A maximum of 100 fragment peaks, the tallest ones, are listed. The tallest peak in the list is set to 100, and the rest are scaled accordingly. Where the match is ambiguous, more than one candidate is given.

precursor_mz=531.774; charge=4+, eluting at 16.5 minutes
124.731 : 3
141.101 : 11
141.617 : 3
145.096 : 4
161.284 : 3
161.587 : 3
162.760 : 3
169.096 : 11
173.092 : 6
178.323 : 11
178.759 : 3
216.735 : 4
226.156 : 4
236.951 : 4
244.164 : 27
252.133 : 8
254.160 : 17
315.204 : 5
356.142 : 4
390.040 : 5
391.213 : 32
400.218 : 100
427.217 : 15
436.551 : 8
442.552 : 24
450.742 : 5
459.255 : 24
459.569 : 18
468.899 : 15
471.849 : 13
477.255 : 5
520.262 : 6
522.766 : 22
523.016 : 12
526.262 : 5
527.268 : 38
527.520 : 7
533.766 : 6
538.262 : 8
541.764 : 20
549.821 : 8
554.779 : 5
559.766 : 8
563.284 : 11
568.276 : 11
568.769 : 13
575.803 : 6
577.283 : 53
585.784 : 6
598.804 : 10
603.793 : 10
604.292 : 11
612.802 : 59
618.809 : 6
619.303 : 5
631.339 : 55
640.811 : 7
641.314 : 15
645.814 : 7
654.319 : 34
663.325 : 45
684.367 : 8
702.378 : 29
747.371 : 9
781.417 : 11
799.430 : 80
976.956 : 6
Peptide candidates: {"RPKPEENSSGAATPATAGSAPK": 0.90}
Theoretical neutral mass: 2123.0607 Da; Intensity explained: 74%; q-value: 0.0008; Neutral mass: 2123.067 Da; Order taken from the database: R1-P2, K3-G10, T16-A17, G18-S19, P21-K22
Peak labels: y9^2 400.218, y9 799.430, b12^2 612.802, y7 631.339, b11^2 577.283, b13^2 663.325, precursor-H2O^4 527.268, b13-H2O^2 654.319, y9-H2O^2 391.213, y8 702.378, y2 244.164, y5 459.255, b13^3 442.552, b10^2 541.764, b2 254.160, b11-NH3^2 568.769, internal PA-CO 141.101, b12-NH3^2 604.292, y9-H2O 781.417, internal PA 169.096, b11-H2O^2 568.276, b12-H2O^2 603.793, b15^2 747.371, y8-H2O 684.367, precursor-NH3^4 527.520, internal AT 173.092, y11-H2O^2 477.255, y10^2 450.742, y3 315.204, y2-H2O 226.156, internal AT-CO 145.096, internal PEE 356.142

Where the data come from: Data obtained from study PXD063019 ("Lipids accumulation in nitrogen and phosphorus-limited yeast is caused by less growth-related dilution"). Organisms in this study: Yarrowia lipolytica and Rhodotorula toruloides. Sample conditions: strain: IFO0880; material: cells; method: label-free data-dependent acquisition, Orbitrap Fusion Lumos. For digestion, trypsin was used. Fragmentation mode: HCD.